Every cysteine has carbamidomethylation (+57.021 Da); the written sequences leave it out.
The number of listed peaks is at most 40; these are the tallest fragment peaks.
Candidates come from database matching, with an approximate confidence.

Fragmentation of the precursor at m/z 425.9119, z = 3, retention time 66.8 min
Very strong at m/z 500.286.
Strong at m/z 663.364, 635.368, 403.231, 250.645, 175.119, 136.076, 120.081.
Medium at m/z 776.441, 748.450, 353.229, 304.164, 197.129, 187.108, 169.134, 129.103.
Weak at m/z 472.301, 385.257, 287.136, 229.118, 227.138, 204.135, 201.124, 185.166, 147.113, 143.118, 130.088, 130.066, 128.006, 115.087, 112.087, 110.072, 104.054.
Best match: RPVFYLPVER
Conf.: very high
Modified residues: none
Elemental formula: C61H94N16O14
Monoisotopic mass: 1274.7135 Da
Precursor error: +0.3 ppm
Intensity explained: 87%
Bond coverage: 6 of 9
Species: Paracoccus denitrificans
Neutral mass: 1274.714 Da
Peak identities: 175.119 [y1], 304.164 [y2], 403.231 [y3], 500.286 [y4], 250.645 [y4++], 353.229 [b3], 663.364 [b5], 776.441 [b6], 287.136 [y2-NH3], 635.368 [a5], 748.450 [a6], 169.134 [internal PV-CO], 197.129 [internal PV], 201.124 [internal VE-CO], 229.118 [internal VE], 112.087 [immonium R-NH3], 120.081 [immonium F], 136.076 [immonium Y]

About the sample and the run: Material from Paracoccus denitrificans PD1222 was analysed. Mid-exponential cells in minimal medium with succinate or glycolate; SDS lysis with heat and sonication, TCEP reduction, iodoacetamide alkylation, SP3 cleanup, trypsin digestion, C18 desalting; LC-MS/MS on Q Exactive. The proteins had been digested by trypsin. These spectra were measured on Q Exactive.